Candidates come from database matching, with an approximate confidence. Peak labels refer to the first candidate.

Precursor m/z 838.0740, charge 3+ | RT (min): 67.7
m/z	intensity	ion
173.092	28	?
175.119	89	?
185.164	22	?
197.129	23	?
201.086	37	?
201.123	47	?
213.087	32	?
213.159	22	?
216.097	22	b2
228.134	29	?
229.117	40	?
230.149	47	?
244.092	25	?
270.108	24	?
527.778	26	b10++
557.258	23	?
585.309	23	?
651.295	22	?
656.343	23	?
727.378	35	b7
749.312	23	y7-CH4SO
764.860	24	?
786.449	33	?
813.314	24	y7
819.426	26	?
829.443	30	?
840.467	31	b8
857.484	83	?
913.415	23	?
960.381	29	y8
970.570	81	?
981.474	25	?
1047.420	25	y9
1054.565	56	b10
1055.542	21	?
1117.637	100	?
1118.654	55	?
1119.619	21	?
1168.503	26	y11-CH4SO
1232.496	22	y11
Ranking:
1. NTKPSAQLVDLINASFGSM(ox)DEMK: 45%
2. NTKPSAQLVDLINASFGSMDEM(ox)K: 45%
Protein match: Superoxide dismutase (PTTT1_LOCUS13902, A0A8J9S3M0) | Position in protein: 89-111 | Observed mass: 2511.200 Da

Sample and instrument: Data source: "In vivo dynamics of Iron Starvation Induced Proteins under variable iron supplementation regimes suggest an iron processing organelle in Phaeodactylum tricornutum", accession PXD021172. The analysed material came from Phaeodactylum tricornutum. The sample: material: cells. The digest was prepared with trypsin. MS instrument: Q Exactive Plus.